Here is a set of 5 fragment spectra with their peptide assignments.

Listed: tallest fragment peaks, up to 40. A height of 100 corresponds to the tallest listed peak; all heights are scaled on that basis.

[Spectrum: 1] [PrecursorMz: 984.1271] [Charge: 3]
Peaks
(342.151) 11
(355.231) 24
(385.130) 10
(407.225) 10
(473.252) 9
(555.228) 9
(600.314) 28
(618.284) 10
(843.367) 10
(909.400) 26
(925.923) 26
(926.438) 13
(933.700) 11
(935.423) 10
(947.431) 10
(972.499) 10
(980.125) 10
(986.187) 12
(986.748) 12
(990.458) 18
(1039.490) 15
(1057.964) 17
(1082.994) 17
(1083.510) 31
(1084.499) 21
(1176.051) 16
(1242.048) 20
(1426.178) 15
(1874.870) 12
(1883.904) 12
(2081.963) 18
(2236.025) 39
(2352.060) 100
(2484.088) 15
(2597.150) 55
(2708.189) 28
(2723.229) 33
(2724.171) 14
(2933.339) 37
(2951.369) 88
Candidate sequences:
#1 LIQNMDASVEPC(+57.02)TDFFKYAC(+57.02)GGWLK - 90%
Bonds covered: 7 of 24 | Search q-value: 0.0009 | From protein: Neprilysin (Mme, Q61391) | Order taken from the database: N4-M5, E10-K25
Identified fragments: 2236.025 y19, 1083.510 b10-H2O, 600.314 b5, 355.231 b3, 1084.499 b10-NH3, 990.458 b17-NH3(2+), 1082.994 y18(2+), 1039.490 y17(2+), 2724.171 y23, 972.499 b9

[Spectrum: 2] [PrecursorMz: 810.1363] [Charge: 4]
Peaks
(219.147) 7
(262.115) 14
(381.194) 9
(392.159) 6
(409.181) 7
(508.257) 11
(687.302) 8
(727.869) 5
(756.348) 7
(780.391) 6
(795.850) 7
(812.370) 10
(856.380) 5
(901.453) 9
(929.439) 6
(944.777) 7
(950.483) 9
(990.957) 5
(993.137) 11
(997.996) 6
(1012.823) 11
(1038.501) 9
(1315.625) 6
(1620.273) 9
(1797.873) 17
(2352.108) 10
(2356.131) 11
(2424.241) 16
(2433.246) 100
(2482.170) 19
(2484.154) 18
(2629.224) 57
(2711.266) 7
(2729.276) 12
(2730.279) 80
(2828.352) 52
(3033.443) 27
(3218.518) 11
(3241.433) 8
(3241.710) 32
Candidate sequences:
#1 GFGFVTFENEDVVEKVC(+57.02)EIHFHEINNK - 90%
Bonds covered: 12 of 26 | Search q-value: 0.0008 | From protein: RNA-binding protein Musashi homolog 2 (Msi2, Q920Q6) | Order taken from the database: G1-F2, E8-D11, V12-V16, C17-I19, H22-N25, N26-K27
Identified fragments: 2730.279 y22, 2629.224 y21, 3033.443 y25, 2482.170 y20, 2484.154 b21, 1797.873 b16, 262.115 b3, 508.257 b5, 993.137 b25(3+), 1038.501 y8, 901.453 y7, 381.194 a4, 409.181 b4, 997.996 y16(2+)

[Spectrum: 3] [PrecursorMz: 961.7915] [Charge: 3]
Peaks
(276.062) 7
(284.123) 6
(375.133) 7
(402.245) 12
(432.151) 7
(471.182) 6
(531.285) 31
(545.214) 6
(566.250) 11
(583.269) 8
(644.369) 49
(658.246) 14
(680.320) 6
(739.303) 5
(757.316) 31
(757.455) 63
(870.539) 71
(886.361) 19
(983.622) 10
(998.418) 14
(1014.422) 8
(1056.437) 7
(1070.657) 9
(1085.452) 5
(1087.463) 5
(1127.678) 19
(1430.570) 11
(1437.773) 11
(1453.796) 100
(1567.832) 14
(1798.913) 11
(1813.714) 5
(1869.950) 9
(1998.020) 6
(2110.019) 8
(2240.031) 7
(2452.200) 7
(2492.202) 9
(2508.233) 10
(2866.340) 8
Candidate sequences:
#1 DC(+57.02)VGPEVEQAC(+57.02)ANPDNGSIILLENLR - 99%
Bonds covered: 18 of 25 | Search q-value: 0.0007 | From protein: Phosphoglycerate kinase 2 (Pgk2, P09041) | Order taken from the database: D1-C2, P5-E6, C11-A12, P14-N16, N24-R26
Identified fragments: 1453.796 y13, 870.539 y7, 757.455 y6, 644.369 y5, 757.316 b7, 531.285 y4, 886.361 b8, 1127.678 y10, 658.246 b6, 1567.832 y14, 402.245 y3, 1798.913 y16, 1430.570 b13, 983.622 y8, 2492.202 y23-NH3, 1070.657 y9, 1869.950 y17, 583.269 internal PEVEQ, 2110.019 y19-NH3, 1014.422 b9, 276.062 b2, 2240.031 b21, 375.133 b3, 432.151 b4, 2452.200 y22, 471.182 internal PDNGS, 284.123 internal GPE, 1998.020 y18, 1813.714 b17, 739.303 b7-H2O, 1085.452 b10

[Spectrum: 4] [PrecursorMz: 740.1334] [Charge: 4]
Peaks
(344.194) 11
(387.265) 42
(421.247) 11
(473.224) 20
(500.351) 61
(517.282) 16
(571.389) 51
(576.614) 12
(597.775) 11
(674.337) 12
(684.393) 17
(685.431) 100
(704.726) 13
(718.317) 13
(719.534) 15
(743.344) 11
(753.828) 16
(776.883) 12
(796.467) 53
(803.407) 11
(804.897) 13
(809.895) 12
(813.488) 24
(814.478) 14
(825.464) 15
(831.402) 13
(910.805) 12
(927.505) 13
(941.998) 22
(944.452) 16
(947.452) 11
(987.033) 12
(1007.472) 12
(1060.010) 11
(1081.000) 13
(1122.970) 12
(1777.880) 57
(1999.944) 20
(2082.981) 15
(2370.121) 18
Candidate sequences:
#1 NLVKTNC(+57.02)DLYEKLGEYGFQNAILVR - 90%
Bonds covered: 8 of 24 | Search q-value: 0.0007 | From protein: Albumin (Alb, P07724) | Order taken from the database: N1-L2, V3-D8, L9-E15, Y16-F18, L23-R25
Identified fragments: 685.431 y6, 500.351 y4, 1777.880 b15, 796.467 y7-NH3, 571.389 y5, 387.265 y3, 813.488 y7, 473.224 b8(2+), 910.805 y23(3+)

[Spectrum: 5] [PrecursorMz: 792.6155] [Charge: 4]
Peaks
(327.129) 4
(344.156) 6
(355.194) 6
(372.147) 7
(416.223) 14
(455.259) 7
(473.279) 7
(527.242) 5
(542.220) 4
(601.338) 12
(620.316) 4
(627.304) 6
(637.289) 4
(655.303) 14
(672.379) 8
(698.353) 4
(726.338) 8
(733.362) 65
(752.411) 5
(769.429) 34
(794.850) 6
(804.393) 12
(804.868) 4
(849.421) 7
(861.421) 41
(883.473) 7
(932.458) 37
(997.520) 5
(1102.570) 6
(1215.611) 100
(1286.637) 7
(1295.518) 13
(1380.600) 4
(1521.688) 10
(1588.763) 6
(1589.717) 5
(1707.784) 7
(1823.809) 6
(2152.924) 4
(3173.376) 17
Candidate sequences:
#1 M(+15.99)KGQC(+57.02)EKC(+57.02)QEILSVDC(+57.02)STNNPAQANLR - 90%
Bonds covered: 10 of 26 | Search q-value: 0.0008 | From protein: Clusterin (Clu, Q06890) | Order taken from the database: M1-E10, D15-T18, A24-R27
Identified fragments: 769.429 y7, 1295.518 b10, 601.338 y5, 1521.688 b12, 672.379 y6, 1707.784 b14, 883.473 y8, 473.279 y4, 997.520 y9, 752.411 y7-NH3, 804.868 b13(2+), 2152.924 b18-H2O

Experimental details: The sample was obtained from Mus musculus. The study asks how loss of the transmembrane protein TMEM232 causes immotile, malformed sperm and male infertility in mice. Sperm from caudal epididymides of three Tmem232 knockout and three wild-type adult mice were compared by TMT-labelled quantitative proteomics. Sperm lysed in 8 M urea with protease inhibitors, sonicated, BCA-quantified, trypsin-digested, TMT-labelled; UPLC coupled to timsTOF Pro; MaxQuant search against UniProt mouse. Protease: trypsin. Measurements were performed with timsTOF Pro as the instrument. Fragment peaks have been charge-reduced to 1+ wherever their charge could be determined.